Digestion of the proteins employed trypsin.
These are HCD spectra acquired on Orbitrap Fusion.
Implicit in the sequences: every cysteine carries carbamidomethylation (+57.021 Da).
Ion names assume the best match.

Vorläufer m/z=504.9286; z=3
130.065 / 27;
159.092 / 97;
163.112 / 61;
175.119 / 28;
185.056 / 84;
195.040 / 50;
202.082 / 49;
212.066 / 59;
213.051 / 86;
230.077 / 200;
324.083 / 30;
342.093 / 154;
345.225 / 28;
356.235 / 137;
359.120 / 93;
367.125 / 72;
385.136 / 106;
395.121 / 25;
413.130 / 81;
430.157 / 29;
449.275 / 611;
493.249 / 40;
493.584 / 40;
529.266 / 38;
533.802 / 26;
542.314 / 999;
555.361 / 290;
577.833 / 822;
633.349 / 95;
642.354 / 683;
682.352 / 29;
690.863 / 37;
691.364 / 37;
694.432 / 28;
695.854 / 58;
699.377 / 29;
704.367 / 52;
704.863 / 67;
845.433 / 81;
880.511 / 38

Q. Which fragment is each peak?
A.
- 175.119: y1 +R
- 345.225: y3 +LG
- 555.361: y5 +PL
- 356.235: y6^2 +R
- 449.275: y7^2 +W
- 542.314: y8^2 +W
- 577.833: y9^2 +A
- 642.354: y10^2 +E
- 699.377: y11^2 +N
- 230.077: b2 +DN
- 359.120: b3 +E
- 430.157: b4 +A
- 694.432: y6-17
- 880.511: y7-17
- 533.802: y8-17^2
- 633.349: y10-18^2
- 690.863: y11-17^2
- 212.066: b2-18
- 213.051: b2-17
- 342.093: b3-17
- 413.130: b4-17
- 202.082: a2
- 529.266: WWR internal
- 159.092: W immonium
- 691.364: y11-17^2 13C

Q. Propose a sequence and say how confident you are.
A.
- DNEAWWRPLLGR, confident

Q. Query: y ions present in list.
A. y1, y3, y5, y6, y7, y8, y9, y10 and y11.

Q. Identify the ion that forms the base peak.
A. The peak at m/z 542.314 comes from y8^2, that is, the last 8 residues (WWRPLLGR), charge 2+.

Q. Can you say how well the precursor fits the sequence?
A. Theory gives m/z 504.9284; the error is then +0.4 ppm.